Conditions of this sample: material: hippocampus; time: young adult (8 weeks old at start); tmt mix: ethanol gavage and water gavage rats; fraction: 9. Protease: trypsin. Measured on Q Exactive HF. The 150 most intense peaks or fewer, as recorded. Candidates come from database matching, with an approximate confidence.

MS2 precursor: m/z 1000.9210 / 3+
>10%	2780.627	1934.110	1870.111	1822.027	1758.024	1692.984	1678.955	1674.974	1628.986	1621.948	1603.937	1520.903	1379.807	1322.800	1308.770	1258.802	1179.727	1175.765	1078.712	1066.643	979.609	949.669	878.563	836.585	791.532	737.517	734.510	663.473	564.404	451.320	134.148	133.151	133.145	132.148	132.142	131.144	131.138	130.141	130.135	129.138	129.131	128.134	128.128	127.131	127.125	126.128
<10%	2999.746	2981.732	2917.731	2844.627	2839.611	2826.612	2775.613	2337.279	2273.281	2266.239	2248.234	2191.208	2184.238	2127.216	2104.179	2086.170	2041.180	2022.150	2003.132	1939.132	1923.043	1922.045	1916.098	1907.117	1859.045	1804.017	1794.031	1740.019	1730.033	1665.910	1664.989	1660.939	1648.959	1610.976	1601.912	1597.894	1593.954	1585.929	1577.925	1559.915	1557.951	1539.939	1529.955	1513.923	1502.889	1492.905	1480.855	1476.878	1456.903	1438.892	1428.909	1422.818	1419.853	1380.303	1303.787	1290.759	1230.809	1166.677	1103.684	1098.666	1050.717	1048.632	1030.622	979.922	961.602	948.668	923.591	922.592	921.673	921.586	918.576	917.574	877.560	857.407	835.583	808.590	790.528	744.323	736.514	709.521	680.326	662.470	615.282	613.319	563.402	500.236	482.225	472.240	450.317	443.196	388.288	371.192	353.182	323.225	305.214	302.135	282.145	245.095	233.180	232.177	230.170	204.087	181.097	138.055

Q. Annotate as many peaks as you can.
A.
* 451.320 = y1
* 564.404 = y2
* 663.473 = y3
* 734.510 = y4
* 791.532 = y5
* 878.563 = y6
* 979.609 = y7
* 1066.643 = y8
* 1179.727 = y9
* 1308.770 = y10
* 1379.807 = y11
* 1480.855 = y12
* 1678.955 = y14
* 1923.043 = y16
* 737.517 = b1
* 836.585 = b2
* 949.669 = b3
* 1078.712 = b4
* 1175.765 = b5
* 1322.800 = b6
* 1419.853 = b7
* 1520.903 = b8
* 1621.948 = b9
* 1692.984 = b10
* 1822.027 = b11
* 2022.150 = b13
* 961.602 = y7-H2O
* 1048.632 = y8-H2O
* 1290.759 = y10-H2O
* 1660.939 = y14-H2O
* 1859.045 = y16-CH4SO
* 1258.802 = b6-CH4SO
* 1456.903 = b8-CH4SO
* 1502.889 = b8-H2O
* 1557.951 = b9-CH4SO
* 1603.937 = b9-H2O
* 1628.986 = b10-CH4SO
* 1674.974 = b10-H2O
* 1758.024 = b11-CH4SO
* 1804.017 = b11-H2O
* 709.521 = a1
* 808.590 = a2
* 921.673 = a3
* 1050.717 = a4
* 1492.905 = a8
* 1593.954 = a9
* 1664.989 = a10
* 1794.031 = a11
* 245.095 = internal-PM(+15.99)
* 302.135 = internal-TAE
* 371.192 = internal-PTTA
* 443.196 = internal-PM(+15.99)PT
* 500.236 = internal-PTTAE
* 613.319 = internal-PTTAEI
* 615.282 = internal-PM(+15.99)PTTA
* 305.214 = intact tag
* 126.128 = tag reporter
* 127.125 = tag reporter
* 127.131 = tag reporter
* 128.128 = tag reporter
* 128.134 = tag reporter
* 129.131 = tag reporter
* 129.138 = tag reporter
* 130.135 = tag reporter
* 130.141 = tag reporter
* 131.138 = tag reporter
* 131.144 = tag reporter
* 132.142 = tag reporter
* 132.148 = tag reporter
* 133.145 = tag reporter
* 133.151 = tag reporter
* 134.148 = tag reporter

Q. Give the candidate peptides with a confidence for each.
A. (+304.21)-K(+304.21)VLEPM(+15.99)PTTAEISTSGAVLK(+304.21), 99%

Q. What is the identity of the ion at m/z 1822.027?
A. The ion at m/z 1822.027 is b11, corresponding to the first 11 residues (KVLEPMPTTAE), charge 1+.

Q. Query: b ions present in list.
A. b1, b2, b3, b4, b5, b6, b7, b8, b9, b10, b11 and b13.

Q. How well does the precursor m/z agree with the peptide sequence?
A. By calculation the m/z is 1000.9206, which means an error of +0.4 ppm.

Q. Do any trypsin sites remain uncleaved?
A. 1, after K1.